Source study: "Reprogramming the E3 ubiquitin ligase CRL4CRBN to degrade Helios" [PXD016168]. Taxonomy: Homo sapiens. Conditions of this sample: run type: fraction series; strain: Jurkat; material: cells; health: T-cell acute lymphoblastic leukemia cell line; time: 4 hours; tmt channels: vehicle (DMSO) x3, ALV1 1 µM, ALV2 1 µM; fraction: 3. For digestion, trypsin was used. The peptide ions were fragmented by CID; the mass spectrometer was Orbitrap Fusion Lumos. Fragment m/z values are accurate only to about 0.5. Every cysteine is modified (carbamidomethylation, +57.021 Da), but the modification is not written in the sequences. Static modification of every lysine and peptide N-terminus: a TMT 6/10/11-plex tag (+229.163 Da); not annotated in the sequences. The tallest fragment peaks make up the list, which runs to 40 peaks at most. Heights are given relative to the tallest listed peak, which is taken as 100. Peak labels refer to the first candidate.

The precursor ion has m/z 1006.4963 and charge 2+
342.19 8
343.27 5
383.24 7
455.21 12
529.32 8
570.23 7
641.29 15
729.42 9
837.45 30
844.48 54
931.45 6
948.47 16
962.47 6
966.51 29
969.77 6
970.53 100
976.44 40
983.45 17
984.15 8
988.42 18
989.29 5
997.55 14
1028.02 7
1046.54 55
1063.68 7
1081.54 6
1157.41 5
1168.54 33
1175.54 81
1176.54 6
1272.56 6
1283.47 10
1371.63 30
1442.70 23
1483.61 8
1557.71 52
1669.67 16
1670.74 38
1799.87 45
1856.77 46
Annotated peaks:
342.19,y3
343.27,b1
455.21,y4
529.32,b2
570.23,y5
641.29,y6
729.42,b4
837.45,y8
844.48,b5
931.45,b6
948.47,y9-H2O
966.51,y9
997.55,prec-H2O(2+)
1046.54,b7
1081.54,y10
1157.41,b8-H2O
1168.54,y11
1175.54,b8
1176.54,b8 M+1
1272.56,b9
1283.47,y12
1371.63,b10
1442.70,b11
1483.61,y14
1557.71,b12
1669.67,y15
1670.74,b13
1799.87,b14
1856.77,b15
Call: LWSLDSDEPVADIEGH (prob. 0.99)
Modifications: only the fixed ones; Formula: C86[13C]4H135N20[15N]O31; Share of listed intensity explained: 75%; Backbone bonds with an ion: 14 of 15; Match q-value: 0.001; Protein: U4/U6 small nuclear ribonucleoprotein Prp4 (PRPF4, O43172); Taxon: Homo sapiens; Observed mass: 2010.978 Da